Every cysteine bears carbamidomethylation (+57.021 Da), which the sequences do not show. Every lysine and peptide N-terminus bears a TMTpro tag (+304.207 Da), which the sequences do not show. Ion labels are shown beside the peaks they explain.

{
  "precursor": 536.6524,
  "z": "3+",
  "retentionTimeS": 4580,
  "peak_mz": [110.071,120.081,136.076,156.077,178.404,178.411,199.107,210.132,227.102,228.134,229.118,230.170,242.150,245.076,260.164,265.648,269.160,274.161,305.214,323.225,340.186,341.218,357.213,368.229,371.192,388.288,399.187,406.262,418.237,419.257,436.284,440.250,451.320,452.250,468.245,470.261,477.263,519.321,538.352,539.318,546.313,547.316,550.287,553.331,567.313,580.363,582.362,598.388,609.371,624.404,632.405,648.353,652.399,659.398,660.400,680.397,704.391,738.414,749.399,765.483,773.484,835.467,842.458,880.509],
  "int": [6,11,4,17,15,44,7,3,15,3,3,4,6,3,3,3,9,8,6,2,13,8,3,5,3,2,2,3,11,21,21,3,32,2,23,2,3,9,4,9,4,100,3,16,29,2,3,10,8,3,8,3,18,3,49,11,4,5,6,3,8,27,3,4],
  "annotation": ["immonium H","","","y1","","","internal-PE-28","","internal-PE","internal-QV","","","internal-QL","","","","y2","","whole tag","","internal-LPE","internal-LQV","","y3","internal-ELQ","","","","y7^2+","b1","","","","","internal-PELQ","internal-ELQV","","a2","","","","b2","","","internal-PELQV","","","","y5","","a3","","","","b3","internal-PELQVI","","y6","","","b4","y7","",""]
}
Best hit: NQLLPELQVIH (very high, 99%)
Modified residues: only the fixed ones
Molecular formula: C67[13C]7H123N17[15N]2O20
Error: -0.8 ppm
Backbone bonds with an ion: 9 of 10
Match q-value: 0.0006
Protein match: Importin-11 (IPO11, Q9UI26)
Taxon: Homo sapiens
Residues the ladder does not order: L7-Q8

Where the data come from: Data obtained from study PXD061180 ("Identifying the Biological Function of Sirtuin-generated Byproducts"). Sample origin: Homo sapiens. Sample conditions: strain: HCT116; material: cell lysate; extract: soluble fraction after 48-58 °C heat gradient; multiplexed treatments: water control, O-acetyl-ADP-ribose, ADP-ribose, nicotinamide, NAD, AMP (1 mM each). The digestion used trypsin. Acquired on Orbitrap Fusion Lumos with HCD.